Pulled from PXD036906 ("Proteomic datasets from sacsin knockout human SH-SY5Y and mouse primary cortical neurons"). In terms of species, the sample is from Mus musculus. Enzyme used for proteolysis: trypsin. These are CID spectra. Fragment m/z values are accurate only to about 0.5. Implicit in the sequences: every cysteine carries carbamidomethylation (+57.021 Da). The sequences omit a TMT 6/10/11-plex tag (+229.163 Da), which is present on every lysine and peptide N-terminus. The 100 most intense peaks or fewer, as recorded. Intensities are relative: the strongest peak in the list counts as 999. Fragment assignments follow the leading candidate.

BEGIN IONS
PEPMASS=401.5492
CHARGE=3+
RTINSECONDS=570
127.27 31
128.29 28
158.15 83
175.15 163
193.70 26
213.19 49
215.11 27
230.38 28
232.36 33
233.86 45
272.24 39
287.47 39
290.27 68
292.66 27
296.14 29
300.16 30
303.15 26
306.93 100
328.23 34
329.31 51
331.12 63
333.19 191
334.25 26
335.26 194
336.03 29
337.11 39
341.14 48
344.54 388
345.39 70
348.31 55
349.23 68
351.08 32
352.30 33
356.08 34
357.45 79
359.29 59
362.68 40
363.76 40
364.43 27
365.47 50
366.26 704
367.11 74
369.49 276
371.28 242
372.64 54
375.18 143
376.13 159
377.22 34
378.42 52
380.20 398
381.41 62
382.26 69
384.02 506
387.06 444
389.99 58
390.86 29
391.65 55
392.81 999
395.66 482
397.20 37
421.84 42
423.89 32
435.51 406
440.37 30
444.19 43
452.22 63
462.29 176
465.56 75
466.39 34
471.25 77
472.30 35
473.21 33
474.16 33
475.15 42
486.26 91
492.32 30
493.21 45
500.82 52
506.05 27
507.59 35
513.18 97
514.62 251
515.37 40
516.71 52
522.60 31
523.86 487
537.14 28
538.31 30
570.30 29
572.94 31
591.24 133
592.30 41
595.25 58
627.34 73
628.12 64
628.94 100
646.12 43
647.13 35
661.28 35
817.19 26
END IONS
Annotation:
158.15,y1-NH3
175.15,y1
306.93,b3++
333.19,y3
371.28,b4++
395.66,precursor-H2O+++
435.51,b5++
462.29,y4
486.26,b6++
514.62,b7++
591.24,y5
592.30,y5 isotope
Leading candidate: RPEEETGR
Posterior probability: 95%
Calculated mass: 1201.6254 Da | Precursor mass error: +0.3 ppm | Matched intensity: 23% | Backbone bonds with an ion: 5 of 7 | Organism: Mus musculus | Neutral mass: 1201.626 Da